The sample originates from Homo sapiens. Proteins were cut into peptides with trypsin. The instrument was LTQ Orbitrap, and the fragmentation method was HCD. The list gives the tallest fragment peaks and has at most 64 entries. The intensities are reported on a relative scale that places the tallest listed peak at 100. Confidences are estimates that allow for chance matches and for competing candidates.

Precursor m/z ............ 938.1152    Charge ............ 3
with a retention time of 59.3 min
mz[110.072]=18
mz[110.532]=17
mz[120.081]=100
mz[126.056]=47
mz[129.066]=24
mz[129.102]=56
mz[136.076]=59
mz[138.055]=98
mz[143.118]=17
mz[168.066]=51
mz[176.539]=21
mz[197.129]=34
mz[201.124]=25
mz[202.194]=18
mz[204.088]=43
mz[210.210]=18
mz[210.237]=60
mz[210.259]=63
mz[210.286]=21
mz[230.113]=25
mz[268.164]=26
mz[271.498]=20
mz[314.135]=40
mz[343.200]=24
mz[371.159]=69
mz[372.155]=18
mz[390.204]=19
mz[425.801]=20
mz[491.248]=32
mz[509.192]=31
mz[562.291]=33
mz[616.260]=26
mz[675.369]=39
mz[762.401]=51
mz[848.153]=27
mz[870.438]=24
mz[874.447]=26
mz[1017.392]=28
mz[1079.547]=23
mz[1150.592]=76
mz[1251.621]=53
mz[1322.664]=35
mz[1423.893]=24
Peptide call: M(+15.99)QDLDEDATLTQLATAW(+31.99)VSLATGGEK
How sure: 40%
Ions assigned:
| m/z | ion |
|---|---|
| 129.10 | y1-18 |
| 230.11 | int. ATG |
| 343.20 | int. LTQ |
| 390.20 | y4 |
| 491.25 | y5 |
| 562.29 | y6 |
| 675.37 | y7 |
| 762.40 | y8 |
| 1017.39 | b9-18 |
| 1079.55 | y10 |
| 1150.59 | y11 |
| 1251.62 | y12 |
| 1322.66 | y13 |